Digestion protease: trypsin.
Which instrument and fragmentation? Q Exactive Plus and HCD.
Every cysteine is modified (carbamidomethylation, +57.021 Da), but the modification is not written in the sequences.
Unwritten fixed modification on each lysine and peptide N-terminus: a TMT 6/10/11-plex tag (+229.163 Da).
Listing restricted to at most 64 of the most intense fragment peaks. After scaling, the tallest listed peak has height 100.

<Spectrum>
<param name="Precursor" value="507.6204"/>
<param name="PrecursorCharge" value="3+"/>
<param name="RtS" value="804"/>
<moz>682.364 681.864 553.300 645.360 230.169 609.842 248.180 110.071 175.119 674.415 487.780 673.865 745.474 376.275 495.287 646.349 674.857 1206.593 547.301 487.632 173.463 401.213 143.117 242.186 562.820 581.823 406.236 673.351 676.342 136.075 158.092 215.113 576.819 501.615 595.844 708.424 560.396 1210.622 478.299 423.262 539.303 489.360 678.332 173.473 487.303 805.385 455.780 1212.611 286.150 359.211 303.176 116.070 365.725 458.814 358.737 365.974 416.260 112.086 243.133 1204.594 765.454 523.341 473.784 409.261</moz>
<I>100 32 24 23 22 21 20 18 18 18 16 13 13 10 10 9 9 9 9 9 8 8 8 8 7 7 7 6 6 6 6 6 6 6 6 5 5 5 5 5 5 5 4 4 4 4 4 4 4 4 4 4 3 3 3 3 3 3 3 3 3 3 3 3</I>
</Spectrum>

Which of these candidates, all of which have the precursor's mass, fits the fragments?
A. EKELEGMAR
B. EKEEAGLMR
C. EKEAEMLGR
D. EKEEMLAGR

D, that is, EKEEMLAGR.

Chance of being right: 99%
Peak annotations:
175.119,y1+ +R
303.176,y3+ +AG
416.260,y4+ +L
547.301,y5+ +M
676.342,y6+ +E
805.385,y7+ +E
581.823,y8++ +K
359.211,b1+ +E
358.737,b2++ +K
423.262,b3++ +E
487.780,b4++ +E
553.300,b5++ +M
609.842,b6++ +L
645.360,b7++ +A
673.865,b8++ +G
158.092,y1-NH3+
215.113,y2-NH3+
286.150,y3-NH3+
501.615,precursor-H2O+++
112.086,imm R-NH3
230.169,cleaved tag